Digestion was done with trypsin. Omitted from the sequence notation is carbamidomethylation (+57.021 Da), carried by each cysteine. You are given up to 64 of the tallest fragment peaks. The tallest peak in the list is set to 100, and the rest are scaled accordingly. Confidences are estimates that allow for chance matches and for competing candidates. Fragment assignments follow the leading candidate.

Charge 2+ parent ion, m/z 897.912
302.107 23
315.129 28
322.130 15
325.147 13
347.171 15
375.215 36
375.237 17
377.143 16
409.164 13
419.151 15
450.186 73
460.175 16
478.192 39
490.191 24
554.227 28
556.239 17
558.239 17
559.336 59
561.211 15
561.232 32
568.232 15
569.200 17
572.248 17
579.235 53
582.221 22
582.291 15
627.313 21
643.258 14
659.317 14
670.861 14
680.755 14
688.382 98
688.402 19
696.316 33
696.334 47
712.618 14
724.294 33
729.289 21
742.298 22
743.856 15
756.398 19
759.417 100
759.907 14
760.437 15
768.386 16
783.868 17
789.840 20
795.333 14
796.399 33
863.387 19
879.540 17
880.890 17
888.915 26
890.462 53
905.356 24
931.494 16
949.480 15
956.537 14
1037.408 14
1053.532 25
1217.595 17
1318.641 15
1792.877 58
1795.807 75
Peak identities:
315.129	b4
375.215	y3
460.175	b5-H2O
478.192	b5
559.336	y5
561.232	b6-H2O
579.235	b6
659.317	y11++
688.382	y6
724.294	b7-H2O
742.298	b7
759.417	y7
888.915	parent-H2O++
890.462	y8
905.356	b8
1053.532	y9
Proposed sequence: AADGYTYYMAEALLDK
Confidence: 0.99
Could also be: -
Mods: none | Molecular formula: C81H119N17O27S | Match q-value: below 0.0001 | Observed mass: 1793.809 Da